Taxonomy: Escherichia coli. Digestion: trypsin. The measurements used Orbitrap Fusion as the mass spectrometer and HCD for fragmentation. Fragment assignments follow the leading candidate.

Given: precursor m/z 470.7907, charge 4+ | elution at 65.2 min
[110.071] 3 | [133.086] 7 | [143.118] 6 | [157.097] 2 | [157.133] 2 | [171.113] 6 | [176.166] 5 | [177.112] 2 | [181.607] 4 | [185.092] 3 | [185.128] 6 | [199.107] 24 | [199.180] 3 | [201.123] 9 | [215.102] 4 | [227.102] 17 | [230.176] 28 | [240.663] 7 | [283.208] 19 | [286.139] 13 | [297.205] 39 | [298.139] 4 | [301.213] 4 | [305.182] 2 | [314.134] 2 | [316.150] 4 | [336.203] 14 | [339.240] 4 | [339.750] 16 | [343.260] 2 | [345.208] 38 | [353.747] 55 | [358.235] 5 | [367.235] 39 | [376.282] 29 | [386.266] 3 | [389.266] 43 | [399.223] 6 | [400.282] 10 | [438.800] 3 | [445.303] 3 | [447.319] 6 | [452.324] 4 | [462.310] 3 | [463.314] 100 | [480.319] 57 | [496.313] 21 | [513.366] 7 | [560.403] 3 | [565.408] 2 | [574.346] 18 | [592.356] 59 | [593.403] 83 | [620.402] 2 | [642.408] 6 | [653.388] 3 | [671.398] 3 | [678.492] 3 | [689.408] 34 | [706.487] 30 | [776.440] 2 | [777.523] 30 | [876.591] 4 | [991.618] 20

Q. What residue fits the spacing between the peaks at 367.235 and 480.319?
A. Spacing 113.084 -> leucine or isoleucine (L/I), residue mass 113.084.

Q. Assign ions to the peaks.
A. {"y2": 463.314, "b3": 593.403, "y3": 592.356, "b2": 480.319, "b4(2+)": 353.747, "b5(2+)": 389.266, "b3(2+)": 297.205, "b1": 367.235, "y4(2+)": 345.208, "y4": 689.408, "b5": 777.523, "b4": 706.487, "y1": 376.282, "int(PE-CO)": 199.107, "b7(2+)": 496.313, "b7": 991.618, "y3-H2O": 574.346, "int(PE)": 227.102, "y4-H2O(2+)": 336.203, "int(AVD)": 286.139, "int(LS)": 201.123, "b2(2+)": 240.663, "int(AV)": 171.113, "int(IA)": 185.128, "int(AV-CO)": 143.118, "int(VD)": 215.102, "b6": 876.591, "a1": 339.240, "a2": 452.324, "b6(2+)": 438.800, "Imm-H": 110.071, "y4-H2O": 671.398, "y2-H2O": 445.303, "a4": 678.492, "b2-H2O": 462.310, "int(SP)": 185.092, "a3": 565.408, "y5": 776.440, "int(SP-CO)": 157.097, "int(IA-CO)": 157.133}

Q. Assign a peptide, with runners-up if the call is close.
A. [TMT6plex]-HILIAVDLSPESK[TMT6plex]
Certainty: 0.99

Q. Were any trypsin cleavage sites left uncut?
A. No missed sites.

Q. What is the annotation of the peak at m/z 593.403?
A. m/z 593.403 is identified as b3, representing the first 3 residues (HIL), charge 1+.

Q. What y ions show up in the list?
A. y1, y2, y3, y4 and y5.

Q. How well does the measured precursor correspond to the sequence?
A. Calculated m/z 470.7869 implies an error of +8.1 ppm.